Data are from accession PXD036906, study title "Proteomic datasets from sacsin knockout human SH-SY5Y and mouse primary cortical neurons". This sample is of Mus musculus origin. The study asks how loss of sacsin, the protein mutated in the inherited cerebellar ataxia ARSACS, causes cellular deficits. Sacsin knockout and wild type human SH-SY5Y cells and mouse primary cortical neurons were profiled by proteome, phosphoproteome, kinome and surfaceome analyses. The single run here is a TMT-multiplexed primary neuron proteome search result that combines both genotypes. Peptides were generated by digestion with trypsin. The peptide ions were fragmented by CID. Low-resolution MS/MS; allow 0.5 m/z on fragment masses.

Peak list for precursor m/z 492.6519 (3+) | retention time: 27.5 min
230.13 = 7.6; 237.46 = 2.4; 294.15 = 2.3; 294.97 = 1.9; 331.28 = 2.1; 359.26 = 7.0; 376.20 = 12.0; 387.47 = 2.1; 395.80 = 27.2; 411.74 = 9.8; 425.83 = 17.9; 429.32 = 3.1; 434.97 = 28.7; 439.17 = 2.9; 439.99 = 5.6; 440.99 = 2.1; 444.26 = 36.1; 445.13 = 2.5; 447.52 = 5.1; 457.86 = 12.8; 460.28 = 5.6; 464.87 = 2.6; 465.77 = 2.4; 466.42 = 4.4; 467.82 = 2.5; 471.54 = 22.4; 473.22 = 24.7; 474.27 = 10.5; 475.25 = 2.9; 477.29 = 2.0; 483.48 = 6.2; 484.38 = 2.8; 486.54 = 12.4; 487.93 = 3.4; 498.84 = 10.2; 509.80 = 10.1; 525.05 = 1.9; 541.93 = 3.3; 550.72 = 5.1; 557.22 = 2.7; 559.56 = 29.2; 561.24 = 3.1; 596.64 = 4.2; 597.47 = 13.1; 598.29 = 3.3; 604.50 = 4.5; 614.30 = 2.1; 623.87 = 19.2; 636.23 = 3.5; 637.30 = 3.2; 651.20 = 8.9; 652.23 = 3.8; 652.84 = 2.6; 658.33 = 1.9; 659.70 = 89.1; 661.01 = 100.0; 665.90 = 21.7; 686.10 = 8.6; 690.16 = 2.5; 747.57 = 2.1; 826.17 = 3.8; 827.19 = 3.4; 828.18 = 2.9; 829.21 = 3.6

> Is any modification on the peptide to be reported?
Yes, the following: a TMT 6/10/11-plex tag on the N-terminus, a TMT 6/10/11-plex tag on K6 and a TMT 6/10/11-plex tag on K7.

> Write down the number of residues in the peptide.
Its length is 7 residues.

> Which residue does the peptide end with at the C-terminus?
Lysine (K).

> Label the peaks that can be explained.
376.20 = y(1); 395.80 = y(3)²⁺; 460.28 = y(4)²⁺; 509.80 = y(5)²⁺; 559.56 = y(6)²⁺; 557.22 = b(3); 686.10 = b(4); 486.54 = prec-H2O³⁺

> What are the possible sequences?
#1 [+229.1629]-EVVEGK[+229.1629]K[+229.1629] (confidence 98%)

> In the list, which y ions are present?
y1, y3, y4, y5 and y6.